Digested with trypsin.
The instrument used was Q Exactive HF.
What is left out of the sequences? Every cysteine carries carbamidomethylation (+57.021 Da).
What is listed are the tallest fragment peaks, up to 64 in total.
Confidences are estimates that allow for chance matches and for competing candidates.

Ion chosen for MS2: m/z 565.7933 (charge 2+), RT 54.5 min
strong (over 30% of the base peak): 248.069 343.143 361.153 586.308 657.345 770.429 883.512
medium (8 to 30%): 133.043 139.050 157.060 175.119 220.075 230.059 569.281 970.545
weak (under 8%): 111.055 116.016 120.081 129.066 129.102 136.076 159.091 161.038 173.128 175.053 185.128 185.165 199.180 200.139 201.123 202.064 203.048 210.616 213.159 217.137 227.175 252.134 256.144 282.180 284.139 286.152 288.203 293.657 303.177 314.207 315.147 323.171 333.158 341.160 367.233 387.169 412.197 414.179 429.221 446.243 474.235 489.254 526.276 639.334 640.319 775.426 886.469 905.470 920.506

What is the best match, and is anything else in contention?
1) CSILAPWGAR - high, 99%

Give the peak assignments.
m/z 175.119: y1
m/z 303.177: y3
m/z 489.254: y4
m/z 586.308: y5
m/z 293.657: y5++
m/z 657.345: y6
m/z 770.429: y7
m/z 883.512: y8
m/z 970.545: y9
m/z 248.069: b2
m/z 361.153: b3
m/z 474.235: b4
m/z 286.152: y3-NH3
m/z 569.281: y5-NH3
m/z 640.319: y6-NH3
m/z 230.059: b2-H2O
m/z 343.143: b3-H2O
m/z 133.043: a1
m/z 220.075: a2
m/z 333.158: a3
m/z 446.243: a4
m/z 129.066: int(GA)
m/z 173.128: int(SI-CO)
m/z 185.128: int(LA)
m/z 199.180: int(IL-CO)
m/z 201.123: int(SI)
m/z 227.175: int(IL)
m/z 256.144: int(PW-CO)
m/z 282.180: int(LAP)
m/z 284.139: int(PW)
m/z 314.207: int(SIL)
m/z 341.160: int(PWG)
m/z 412.197: int(APWG)
m/z 159.091: imm. W

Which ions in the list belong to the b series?
b2, b3 and b4.

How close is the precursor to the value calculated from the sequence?
That is an error of +1.6 ppm, since the calculated m/z is 565.7924.